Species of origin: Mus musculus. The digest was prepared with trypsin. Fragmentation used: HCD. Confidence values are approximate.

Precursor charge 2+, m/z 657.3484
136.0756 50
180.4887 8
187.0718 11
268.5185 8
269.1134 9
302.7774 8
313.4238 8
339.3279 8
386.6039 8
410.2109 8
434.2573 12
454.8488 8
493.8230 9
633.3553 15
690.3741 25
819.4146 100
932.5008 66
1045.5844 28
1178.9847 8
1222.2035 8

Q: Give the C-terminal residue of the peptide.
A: Serine, i.e. S.

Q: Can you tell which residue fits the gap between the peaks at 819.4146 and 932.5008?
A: Peak-to-peak difference 113.0862; matches leucine or isoleucine (L/I), residue mass 113.0841.

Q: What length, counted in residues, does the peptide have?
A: It contains 9 residues.

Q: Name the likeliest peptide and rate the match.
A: [+304.2071]-EAQGEILYS
Probability correct: 99%

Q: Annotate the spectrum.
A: 269.1134 is y2; 434.2573 is b1; 633.3553 is b3; 690.3741 is b4; 819.4146 is b5; 932.5008 is b6; 1045.5844 is b7; 187.0718 is int GE; 136.0756 is immonium Y

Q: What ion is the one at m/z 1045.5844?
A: m/z: 1045.5844 | Ion: b7 | Description: the first 7 residues (EAQGEIL), charge 1+

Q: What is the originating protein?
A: Succinate-semialdehyde dehydrogenase, mitochondrial (Aldh5a1, Q8BWF0), residues 140 to 148.